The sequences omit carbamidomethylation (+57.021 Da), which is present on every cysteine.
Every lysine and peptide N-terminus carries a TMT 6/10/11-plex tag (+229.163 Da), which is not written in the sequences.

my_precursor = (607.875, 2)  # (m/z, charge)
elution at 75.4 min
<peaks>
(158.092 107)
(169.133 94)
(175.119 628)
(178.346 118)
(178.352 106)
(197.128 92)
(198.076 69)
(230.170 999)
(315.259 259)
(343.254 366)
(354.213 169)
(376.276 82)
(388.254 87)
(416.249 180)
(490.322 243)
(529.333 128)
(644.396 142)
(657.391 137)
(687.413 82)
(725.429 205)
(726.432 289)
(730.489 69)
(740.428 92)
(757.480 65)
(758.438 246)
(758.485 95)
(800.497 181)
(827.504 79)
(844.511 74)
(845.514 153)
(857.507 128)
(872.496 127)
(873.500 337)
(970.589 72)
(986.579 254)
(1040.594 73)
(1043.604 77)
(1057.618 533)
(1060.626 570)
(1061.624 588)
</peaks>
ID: IFPGLSPVR (confident)
Modifications: only the fixed ones
Theoretical neutral mass: 1213.7386 Da
Bond coverage: 6 of 8
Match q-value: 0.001
Precursor neutral mass: 1213.735 Da
Residues the ladder does not order: P3-G4, P7-V8
Labelled peaks:
158.092 y(1)-NH3
175.119 y(1)
230.170 whole tag
315.259 a(1)
343.254 b(1)
354.213 y(3)-NH3
490.322 b(2)
644.396 b(4)
725.429 y(7)
757.480 b(5)
844.511 b(6)
872.496 y(8)
Apparently also in the isolation window: WIQTVLAR [z=2] - b(2) 529.333, b(3) 657.391, y(6) 687.413, b(4) 758.438, y(7) 800.497, b(5) 857.507, b(6) 970.589

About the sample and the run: The study covers Homo sapiens and Mus musculus. Sample details: material: patient-derived xenograft tumor; clinical group: ER-positive breast cancer; fraction: 04. The peptides result from digestion with trypsin. Mass spectrometer LTQ Orbitrap, fragmentation HCD.